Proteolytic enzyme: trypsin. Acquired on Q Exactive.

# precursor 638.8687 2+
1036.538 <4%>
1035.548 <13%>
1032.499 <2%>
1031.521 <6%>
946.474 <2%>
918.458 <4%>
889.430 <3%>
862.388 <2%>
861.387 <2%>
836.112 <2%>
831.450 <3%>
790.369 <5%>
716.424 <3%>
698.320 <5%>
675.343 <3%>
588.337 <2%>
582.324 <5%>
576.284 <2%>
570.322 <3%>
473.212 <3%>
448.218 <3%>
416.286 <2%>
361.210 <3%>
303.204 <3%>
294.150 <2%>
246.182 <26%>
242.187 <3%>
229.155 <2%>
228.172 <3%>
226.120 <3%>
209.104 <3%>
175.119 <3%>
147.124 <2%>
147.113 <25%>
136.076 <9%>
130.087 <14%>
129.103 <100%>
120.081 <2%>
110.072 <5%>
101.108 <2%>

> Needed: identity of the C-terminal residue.
The residue is lysine (K).

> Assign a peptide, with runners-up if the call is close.
IKGFDKQVDVK
Match confidence: near certain, 99%

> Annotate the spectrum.
101.108 -> immonium K, 120.081 -> immonium F, 129.103 -> y1-H2O+, 130.087 -> y1-NH3+, 147.113 -> y1+, 228.172 -> y2-H2O+, 229.155 -> y2-NH3+, 242.187 -> b2+, 246.182 -> y2+, 361.210 -> y3+, 448.218 -> KGFD internal, 570.322 -> y5-H2O+, 582.324 -> y10++, 588.337 -> y5+, 716.424 -> y6+, 831.450 -> y7+, 1035.548 -> y9+

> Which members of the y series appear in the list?
y1, y2, y3, y5, y6, y7, y9 and y10.